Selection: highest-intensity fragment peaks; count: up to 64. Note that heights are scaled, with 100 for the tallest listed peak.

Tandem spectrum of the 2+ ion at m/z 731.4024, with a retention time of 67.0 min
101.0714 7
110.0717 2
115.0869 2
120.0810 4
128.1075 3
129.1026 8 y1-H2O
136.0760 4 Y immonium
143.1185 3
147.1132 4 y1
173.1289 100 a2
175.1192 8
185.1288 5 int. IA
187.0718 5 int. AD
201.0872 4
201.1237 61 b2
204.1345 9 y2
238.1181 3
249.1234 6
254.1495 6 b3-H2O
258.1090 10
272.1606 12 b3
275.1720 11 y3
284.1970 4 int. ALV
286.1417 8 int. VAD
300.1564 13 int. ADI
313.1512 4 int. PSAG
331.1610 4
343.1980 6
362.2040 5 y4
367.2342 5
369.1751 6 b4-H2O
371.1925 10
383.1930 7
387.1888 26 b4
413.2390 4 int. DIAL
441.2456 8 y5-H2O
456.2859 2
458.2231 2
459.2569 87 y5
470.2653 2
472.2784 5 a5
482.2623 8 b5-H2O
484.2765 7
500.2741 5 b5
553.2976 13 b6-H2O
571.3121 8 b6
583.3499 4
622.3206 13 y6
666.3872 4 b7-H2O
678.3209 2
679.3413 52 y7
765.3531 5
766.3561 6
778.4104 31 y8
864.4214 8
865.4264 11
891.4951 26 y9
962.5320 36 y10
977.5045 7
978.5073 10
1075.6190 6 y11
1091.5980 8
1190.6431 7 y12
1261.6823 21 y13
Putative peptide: TVADIALVGYPSAGK 0.99
Modified residues: none
Elemental formula: C66H108N16O21
Precursor error: +1.9 ppm
Bonds covered: 13 of 14
Observed mass: 1460.790 Da
Residues the ladder does not order: T1-V2
Likely co-fragmented peptide: AEGLLIVSPEYNR [z=2] - y1 = 175.1192, b2 = 201.0872, b3 = 258.1090, b4 = 371.1925, b5 = 484.2765, y5 = 678.3209, y6 = 765.3531, y7 = 864.4214, y8 = 977.5045

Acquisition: Organism of origin: Microbacterium sp. Recorded for this sample: strain: HG3. The proteins underwent trypsin digestion. Data were collected on Q Exactive HF.